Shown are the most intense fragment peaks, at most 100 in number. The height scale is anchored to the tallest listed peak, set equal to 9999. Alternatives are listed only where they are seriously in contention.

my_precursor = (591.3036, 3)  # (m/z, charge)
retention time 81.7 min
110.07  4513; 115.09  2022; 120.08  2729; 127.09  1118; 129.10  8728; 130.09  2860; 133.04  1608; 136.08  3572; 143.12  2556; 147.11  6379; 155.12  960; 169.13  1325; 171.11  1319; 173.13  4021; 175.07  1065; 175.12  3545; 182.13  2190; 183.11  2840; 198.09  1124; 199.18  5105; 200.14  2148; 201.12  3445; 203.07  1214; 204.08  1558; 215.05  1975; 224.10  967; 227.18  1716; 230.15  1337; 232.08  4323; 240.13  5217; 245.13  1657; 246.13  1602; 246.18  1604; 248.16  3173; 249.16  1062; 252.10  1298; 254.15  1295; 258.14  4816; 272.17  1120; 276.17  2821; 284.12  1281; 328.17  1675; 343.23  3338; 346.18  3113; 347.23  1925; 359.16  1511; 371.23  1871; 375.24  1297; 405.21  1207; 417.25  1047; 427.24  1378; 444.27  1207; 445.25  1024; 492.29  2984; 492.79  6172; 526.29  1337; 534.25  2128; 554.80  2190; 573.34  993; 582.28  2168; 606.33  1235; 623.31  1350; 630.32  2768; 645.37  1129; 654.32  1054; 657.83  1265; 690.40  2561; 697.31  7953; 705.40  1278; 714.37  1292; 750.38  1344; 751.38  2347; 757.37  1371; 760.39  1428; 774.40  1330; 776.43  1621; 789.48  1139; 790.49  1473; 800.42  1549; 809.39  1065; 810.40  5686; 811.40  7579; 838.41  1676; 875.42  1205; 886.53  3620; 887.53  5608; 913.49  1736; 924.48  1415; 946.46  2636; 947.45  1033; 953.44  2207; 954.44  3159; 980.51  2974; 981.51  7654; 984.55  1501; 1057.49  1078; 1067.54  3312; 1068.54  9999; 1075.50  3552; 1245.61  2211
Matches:
* AC(cam)LLSNEAHAVTMQVK, 90%
Modifications: carbamidomethylation on C2; Chemical formula: C74H126N22O24S2; Precursor error: +7.5 ppm; Bond coverage: 9 of 15; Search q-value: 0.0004; Organism: Mus musculus; Observed mass: 1770.889 Da; Stretches of unproven order: A1-C2, S5-A8, T12-Q14
Assigned peaks: 147.11 (y1) | 246.18 (y2) | 606.33 (y5) | 705.40 (y6) | 776.43 (y7) | 913.49 (y8) | 657.83 (y12²⁺) | 714.37 (y13²⁺) | 232.08 (b2) | 534.25 (b10²⁺) | 129.10 (y1-H2O) | 130.09 (y1-NH3) | 204.08 (a2) | 110.07 (immonium H) | 133.04 (immonium C(cam))
Likely interfering peptide: ISGLIYEETR [z=2] - 175.12 (y1) | 201.12 (b2) | 258.14 (b3) | 276.17 (y2) | 371.23 (b4) | 405.21 (y3) | 697.31 (y5) | 810.40 (y6) | 980.51 (y8) | 1067.54 (y9)

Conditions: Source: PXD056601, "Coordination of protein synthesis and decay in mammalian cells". Sample origin: Mus musculus. The protein sample was treated with trypsin for digestion. These are HCD spectra acquired on Orbitrap Exploris 480.